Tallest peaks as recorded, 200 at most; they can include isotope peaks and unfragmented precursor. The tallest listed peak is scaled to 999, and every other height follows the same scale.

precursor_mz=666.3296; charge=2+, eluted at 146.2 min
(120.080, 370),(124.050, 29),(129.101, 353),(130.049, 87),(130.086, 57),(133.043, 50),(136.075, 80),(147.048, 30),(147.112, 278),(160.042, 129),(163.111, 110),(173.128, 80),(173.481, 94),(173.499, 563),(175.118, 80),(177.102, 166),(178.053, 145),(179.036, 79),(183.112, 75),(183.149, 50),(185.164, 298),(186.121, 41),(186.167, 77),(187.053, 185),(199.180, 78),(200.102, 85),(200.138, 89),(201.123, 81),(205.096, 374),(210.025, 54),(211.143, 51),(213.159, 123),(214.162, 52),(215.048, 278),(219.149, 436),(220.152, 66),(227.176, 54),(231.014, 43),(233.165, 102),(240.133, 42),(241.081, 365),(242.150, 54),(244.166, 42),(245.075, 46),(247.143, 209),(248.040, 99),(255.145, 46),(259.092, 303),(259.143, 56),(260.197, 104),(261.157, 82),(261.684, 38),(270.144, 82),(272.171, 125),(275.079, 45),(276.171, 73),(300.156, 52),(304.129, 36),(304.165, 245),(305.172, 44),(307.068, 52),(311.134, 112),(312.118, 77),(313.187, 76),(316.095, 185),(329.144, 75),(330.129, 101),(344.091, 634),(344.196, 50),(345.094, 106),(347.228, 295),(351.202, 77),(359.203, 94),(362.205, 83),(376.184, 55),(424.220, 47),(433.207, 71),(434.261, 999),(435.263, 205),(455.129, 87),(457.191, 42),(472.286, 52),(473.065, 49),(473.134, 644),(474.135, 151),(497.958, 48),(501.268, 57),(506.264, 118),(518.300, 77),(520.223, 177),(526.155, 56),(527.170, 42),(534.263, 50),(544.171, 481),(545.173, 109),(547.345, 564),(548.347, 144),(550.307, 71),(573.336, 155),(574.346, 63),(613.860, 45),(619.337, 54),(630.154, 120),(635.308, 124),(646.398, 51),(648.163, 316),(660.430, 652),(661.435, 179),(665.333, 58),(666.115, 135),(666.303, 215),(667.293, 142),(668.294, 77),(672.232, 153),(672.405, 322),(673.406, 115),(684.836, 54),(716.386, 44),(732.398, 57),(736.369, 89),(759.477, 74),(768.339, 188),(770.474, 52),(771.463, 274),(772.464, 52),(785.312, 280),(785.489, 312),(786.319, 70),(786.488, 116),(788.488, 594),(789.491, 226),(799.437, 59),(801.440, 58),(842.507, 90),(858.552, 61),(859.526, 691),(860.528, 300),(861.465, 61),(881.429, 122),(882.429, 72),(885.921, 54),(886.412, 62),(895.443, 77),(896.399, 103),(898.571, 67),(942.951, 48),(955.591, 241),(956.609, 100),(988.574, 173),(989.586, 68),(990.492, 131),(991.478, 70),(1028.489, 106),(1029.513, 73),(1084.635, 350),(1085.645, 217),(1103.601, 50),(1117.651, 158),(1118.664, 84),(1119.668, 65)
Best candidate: C[Pyro-carbamidomethyl]AEEAQLISSLK (0.75)
Assignments:
129.101: y1-H2O
130.086: y1-NH3
147.112: y1
173.128: int IS-CO
183.112: int IS-H2O
187.053: a2
199.180: int LI-CO
200.102: int AQ
201.123: int IS
215.048: b2
227.176: int LI
241.081: int EE-H2O
242.150: int QL
259.092: int EE
260.197: y2
311.134: int EAQ-H2O
312.118: int AEE-H2O
313.187: int AQL
316.095: a3
329.144: int EAQ
330.129: int AEE
344.091: b3
345.094: b3+i
347.228: y3
434.261: y4
435.263: y4+i
473.134: b4
474.135: b4+i
526.155: b5-H2O
544.171: b5
545.173: b5+i
547.345: y5
548.347: y5+i
550.307: y10-H2O^2
660.430: y6
661.435: y6+i
672.232: b6
770.474: y7-H2O
771.463: y7-NH3
772.464: y7-NH3+i
785.312: b7
786.319: b7+i
788.488: y7
789.491: y7+i
859.526: y8
860.528: y8+i
988.574: y9

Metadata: Biological source: Mus musculus. Enzyme: trypsin. Instrument: Orbitrap Fusion Lumos; fragmentation: HCD.